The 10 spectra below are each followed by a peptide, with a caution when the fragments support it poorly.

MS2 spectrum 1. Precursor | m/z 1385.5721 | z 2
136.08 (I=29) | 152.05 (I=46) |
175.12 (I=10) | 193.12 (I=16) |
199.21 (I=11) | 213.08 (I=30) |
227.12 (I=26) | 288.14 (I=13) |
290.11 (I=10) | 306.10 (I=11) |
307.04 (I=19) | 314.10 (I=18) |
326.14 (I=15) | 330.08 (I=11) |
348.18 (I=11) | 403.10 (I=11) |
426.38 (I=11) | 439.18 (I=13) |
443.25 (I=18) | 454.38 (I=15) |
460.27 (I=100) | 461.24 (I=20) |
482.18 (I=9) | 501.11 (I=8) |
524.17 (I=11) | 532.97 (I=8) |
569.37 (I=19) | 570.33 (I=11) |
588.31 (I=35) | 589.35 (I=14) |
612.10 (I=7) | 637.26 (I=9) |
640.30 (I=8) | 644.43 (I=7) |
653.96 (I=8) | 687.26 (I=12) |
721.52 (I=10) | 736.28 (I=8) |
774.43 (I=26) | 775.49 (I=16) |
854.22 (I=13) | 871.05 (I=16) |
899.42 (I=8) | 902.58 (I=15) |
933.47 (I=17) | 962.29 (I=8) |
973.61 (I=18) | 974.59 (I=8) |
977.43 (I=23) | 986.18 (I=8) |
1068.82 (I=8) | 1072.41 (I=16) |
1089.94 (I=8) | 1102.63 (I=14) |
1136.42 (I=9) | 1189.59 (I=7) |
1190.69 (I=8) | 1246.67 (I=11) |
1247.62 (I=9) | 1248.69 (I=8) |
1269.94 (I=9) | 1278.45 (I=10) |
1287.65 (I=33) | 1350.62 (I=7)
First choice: unassigned
Precursor neutral mass: 2769.130 Da

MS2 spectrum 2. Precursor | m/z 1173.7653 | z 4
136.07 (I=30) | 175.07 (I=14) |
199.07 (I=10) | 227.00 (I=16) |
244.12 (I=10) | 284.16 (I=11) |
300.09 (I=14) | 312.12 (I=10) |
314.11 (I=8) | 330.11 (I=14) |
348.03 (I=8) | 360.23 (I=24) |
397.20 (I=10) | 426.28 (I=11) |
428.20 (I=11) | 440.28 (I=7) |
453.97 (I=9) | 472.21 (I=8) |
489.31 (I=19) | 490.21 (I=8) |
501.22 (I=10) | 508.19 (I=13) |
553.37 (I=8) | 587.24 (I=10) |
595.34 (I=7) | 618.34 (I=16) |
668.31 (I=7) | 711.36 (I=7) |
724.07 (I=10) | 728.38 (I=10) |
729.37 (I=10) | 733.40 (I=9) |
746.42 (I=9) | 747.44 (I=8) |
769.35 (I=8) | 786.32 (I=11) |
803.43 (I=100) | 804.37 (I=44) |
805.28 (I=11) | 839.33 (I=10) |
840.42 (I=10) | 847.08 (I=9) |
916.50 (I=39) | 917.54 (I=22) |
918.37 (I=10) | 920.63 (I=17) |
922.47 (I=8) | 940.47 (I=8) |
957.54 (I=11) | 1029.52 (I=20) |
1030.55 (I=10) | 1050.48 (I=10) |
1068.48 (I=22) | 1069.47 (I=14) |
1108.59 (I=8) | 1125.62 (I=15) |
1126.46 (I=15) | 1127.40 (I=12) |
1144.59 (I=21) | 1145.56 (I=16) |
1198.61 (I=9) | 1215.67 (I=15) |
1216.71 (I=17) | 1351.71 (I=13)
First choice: no peptide assigned
Precursor neutral mass: 4691.032 Da

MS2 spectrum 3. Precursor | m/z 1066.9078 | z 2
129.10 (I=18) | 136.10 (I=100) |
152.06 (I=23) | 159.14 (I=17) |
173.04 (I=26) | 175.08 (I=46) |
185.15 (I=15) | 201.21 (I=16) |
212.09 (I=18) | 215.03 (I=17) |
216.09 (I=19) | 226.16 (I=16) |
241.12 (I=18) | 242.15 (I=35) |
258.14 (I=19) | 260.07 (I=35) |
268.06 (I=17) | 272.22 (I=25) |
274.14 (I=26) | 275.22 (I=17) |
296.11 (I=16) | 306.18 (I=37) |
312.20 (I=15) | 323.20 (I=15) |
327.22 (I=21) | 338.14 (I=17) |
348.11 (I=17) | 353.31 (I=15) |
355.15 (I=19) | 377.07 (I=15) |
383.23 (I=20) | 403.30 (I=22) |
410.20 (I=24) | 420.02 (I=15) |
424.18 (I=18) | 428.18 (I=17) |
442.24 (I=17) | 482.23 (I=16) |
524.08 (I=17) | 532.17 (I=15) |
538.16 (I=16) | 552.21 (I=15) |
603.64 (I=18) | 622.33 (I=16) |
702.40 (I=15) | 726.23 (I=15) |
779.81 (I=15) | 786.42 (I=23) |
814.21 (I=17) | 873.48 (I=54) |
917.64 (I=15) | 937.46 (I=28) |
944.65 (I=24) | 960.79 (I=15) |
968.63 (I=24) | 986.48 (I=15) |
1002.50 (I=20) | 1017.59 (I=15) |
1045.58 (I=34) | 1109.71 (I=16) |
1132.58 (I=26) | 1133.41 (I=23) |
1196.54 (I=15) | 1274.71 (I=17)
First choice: unknown
Precursor neutral mass: 2131.801 Da

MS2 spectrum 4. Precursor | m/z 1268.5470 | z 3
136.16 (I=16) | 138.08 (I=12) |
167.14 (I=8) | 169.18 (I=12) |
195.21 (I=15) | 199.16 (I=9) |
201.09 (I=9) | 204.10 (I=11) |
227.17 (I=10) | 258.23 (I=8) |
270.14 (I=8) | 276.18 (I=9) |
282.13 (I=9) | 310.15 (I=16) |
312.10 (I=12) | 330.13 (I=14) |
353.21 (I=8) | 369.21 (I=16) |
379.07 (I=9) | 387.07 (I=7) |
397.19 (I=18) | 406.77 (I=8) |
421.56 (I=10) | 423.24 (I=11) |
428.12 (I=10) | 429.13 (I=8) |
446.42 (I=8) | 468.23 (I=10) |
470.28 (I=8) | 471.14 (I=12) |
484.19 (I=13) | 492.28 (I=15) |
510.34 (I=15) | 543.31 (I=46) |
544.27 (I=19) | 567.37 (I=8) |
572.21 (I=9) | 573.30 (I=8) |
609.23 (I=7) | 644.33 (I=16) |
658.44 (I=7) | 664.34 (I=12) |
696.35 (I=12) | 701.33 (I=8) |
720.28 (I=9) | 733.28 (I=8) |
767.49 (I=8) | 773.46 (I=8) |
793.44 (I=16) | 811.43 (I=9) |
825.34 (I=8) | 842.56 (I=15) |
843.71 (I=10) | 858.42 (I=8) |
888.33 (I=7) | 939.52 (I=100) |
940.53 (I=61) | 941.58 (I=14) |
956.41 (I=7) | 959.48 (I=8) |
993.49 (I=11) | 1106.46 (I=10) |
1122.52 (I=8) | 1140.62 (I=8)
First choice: no reliable match
Precursor neutral mass: 3802.619 Da

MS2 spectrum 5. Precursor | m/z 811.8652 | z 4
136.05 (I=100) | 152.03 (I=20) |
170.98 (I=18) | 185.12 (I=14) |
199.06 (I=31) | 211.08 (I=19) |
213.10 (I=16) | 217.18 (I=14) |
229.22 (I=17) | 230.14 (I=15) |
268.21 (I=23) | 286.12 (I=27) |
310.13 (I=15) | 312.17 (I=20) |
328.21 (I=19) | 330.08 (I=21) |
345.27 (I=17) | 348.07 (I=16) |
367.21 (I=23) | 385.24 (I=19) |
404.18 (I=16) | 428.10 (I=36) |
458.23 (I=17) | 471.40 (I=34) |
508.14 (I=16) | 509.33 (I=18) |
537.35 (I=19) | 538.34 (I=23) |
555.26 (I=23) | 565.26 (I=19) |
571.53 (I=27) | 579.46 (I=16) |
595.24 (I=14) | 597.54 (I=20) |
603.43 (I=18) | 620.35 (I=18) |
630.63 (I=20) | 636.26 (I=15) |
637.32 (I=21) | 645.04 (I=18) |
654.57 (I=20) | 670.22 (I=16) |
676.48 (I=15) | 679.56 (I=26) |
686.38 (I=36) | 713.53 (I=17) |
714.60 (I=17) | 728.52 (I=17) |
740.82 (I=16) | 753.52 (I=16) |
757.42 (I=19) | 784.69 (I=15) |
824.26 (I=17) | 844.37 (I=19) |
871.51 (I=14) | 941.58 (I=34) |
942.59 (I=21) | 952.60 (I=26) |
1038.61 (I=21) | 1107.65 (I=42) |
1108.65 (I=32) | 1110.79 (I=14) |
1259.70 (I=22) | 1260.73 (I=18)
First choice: unknown
Precursor neutral mass: 3243.432 Da

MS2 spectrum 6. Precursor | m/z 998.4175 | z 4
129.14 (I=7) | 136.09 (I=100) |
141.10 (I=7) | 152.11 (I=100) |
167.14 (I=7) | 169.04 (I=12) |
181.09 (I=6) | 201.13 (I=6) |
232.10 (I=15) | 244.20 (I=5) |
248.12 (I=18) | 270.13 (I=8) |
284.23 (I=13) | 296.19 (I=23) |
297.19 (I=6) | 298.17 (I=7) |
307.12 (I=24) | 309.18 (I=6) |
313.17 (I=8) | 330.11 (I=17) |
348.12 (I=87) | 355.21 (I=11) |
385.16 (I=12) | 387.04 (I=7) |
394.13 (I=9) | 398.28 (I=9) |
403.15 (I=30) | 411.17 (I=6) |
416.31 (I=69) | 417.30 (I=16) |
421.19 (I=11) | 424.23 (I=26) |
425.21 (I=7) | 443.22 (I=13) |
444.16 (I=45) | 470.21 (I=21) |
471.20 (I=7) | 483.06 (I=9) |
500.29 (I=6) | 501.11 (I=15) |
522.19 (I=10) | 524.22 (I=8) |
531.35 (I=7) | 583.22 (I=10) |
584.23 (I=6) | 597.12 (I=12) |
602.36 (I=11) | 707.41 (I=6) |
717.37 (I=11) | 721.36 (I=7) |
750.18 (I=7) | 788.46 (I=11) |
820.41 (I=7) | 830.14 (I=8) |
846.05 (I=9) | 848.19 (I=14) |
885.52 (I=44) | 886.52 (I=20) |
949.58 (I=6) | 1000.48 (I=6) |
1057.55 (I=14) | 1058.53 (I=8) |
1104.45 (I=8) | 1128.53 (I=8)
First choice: no confident match
Precursor neutral mass: 3989.641 Da

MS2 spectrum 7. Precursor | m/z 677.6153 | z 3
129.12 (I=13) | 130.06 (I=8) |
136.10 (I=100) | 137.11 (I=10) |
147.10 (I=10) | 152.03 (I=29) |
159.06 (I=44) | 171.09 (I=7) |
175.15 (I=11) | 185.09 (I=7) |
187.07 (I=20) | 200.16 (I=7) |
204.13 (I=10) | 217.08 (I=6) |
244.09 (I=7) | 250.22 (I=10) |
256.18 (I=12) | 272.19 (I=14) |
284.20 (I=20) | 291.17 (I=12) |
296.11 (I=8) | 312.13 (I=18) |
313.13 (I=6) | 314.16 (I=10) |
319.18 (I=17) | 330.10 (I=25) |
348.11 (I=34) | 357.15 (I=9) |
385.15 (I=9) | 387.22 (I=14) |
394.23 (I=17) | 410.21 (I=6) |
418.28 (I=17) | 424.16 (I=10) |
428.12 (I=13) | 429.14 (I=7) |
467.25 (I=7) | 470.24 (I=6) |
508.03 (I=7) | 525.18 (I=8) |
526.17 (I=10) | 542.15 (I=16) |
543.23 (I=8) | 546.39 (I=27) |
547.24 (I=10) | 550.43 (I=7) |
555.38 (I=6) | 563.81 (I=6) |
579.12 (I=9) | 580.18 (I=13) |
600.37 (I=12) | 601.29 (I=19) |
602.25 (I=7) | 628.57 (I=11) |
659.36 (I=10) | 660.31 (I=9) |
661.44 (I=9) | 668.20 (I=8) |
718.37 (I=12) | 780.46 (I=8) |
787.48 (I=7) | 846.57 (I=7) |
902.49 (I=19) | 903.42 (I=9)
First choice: SVSTPSEAGSQDS(+79.97)GDGAVGSR
Confidence in the match: 0.90
Precursor neutral mass: 2029.824 Da
Annotation: a2 (159.06) | y1 (175.15) | b2 (187.07) | y2-18 (244.09) | b3-18 (256.18) | y3 (319.18) | b4-18 (357.15) | y9-98^2+ (394.23) | y4 (418.28) | y6 (546.39) | y6 iso1 (547.24) | y7 (661.44) | y8 (718.37) | y9-98 (787.48)

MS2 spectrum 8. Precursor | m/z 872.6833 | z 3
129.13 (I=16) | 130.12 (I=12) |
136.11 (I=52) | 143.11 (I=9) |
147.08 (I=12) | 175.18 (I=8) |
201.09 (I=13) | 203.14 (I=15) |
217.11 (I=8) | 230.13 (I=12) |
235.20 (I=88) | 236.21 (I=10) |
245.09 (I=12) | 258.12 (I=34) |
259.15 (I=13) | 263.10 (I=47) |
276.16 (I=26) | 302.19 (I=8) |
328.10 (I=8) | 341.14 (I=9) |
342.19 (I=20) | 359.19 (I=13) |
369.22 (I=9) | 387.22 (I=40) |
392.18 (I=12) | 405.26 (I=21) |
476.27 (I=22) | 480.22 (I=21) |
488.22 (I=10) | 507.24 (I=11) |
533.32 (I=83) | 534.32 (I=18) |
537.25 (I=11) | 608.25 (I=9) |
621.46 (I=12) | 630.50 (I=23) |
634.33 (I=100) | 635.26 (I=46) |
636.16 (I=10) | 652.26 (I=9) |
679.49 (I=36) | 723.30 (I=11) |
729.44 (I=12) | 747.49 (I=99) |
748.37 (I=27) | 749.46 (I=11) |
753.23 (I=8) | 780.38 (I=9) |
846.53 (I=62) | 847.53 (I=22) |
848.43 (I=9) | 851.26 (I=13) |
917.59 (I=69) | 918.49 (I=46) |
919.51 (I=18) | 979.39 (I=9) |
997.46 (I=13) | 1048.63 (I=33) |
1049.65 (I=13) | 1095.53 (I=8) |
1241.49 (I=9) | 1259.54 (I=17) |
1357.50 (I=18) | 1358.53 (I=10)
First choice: YVEDTDGS(+79.97)S(+79.97)PEDLMAVLTGAEEK
Confidence in the match: 0.95
Precursor neutral mass: 2615.028 Da
Annotation: y1-18 (129.13) | imm Y (136.11) | y1 (147.08) | y3^2+ (203.14) | a2 (235.20) | b2 (263.10) | y2 (276.16) | y3-18 (387.22) | b3 (392.18) | y3 (405.26) | y4 (476.27) | b4 (507.24) | y5 (533.32) | y5 iso1 (534.32) | b5 (608.25) | y6 (634.33) | y6 iso1 (635.26) | b12-98^2+ (679.49) | b6 (723.30) | y7-18 (729.44) | y7 (747.49) | y7 iso1 (748.37) | b7 (780.38) | y8 (846.53) | y8 iso1 (847.53) | y9 (917.59) | y9 iso1 (918.49) | y10 (1048.63) | y10 iso1 (1049.65) | b12-98 (1357.50) | b12-98 iso1 (1358.53)

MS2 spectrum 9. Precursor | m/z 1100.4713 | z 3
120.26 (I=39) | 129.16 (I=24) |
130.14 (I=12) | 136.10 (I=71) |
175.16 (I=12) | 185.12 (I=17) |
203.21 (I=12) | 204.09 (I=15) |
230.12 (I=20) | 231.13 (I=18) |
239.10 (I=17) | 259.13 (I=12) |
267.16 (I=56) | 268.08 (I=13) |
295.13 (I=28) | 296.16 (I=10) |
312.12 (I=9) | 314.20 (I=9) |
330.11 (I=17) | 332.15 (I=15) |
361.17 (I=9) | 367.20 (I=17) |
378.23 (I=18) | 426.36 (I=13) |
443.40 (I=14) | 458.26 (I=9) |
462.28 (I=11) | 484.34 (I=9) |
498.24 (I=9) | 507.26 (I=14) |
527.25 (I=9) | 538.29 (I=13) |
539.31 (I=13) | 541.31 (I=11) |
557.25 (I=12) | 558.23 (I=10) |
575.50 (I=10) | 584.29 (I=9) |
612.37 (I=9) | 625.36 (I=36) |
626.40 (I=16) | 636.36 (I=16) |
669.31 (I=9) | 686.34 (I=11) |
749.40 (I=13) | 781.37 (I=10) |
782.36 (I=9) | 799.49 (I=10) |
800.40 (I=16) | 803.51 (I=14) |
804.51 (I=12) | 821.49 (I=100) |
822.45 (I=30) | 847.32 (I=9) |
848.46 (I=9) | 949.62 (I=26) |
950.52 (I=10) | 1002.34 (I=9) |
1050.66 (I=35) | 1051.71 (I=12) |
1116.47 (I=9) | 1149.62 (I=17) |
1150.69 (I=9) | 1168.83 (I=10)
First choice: unidentified
Precursor neutral mass: 3298.392 Da

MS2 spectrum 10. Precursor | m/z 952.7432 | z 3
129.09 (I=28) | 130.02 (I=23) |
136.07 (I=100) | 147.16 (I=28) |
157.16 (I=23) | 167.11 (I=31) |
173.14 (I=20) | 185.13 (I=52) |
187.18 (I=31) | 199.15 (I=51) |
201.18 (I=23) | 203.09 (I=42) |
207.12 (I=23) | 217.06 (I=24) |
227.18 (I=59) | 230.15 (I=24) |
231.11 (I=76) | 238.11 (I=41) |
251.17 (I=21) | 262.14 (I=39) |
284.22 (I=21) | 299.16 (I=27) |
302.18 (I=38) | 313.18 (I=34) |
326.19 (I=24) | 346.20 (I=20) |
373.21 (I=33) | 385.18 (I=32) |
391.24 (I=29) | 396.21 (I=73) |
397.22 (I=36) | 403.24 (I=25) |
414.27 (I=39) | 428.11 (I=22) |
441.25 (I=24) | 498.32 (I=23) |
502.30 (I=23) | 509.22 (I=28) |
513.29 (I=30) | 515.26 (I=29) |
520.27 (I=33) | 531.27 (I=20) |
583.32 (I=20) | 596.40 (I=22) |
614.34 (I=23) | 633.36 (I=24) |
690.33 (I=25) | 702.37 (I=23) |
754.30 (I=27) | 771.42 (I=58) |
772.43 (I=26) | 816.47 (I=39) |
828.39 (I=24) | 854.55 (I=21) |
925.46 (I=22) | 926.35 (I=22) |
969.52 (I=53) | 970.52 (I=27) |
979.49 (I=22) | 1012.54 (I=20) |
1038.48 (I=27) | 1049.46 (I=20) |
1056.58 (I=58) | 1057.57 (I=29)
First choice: TEATQGLDYVPSAGTIS(+79.97)PTSS(+79.97)LEEDK
Confidence in the match: 0.25
Competing matches: TEATQGLDYVPSAGTISPT(+79.97)SS(+79.97)LEEDK - 0.15; TEATQGLDYVPSAGTISPTS(+79.97)S(+79.97)LEEDK - 0.10; TEATQGLDYVPSAGTIS(+79.97)PT(+79.97)SSLEEDK - 0.10; anything else - 0.40
The peaks do not settle the modification site.
Precursor neutral mass: 2855.208 Da
Annotation (top candidate): y1-18 (129.09) | imm Y (136.07) | y1 (147.16) | a2 (203.09) | b2 (231.11) | y2 (262.14) | b3-18 (284.22) | b3 (302.18) | b4-18 (385.18) | y3 (391.24) | b4 (403.24) | b5-18 (513.29) | y4 (520.27) | b5 (531.27) | y5 (633.36) | y6-98 (702.37) | b8 (816.47) | b9 (979.49)

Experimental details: The sample originates from Mus musculus. Note that the instrument was Orbitrap Fusion Lumos. Low-resolution MS/MS; allow 0.5 m/z on fragment masses.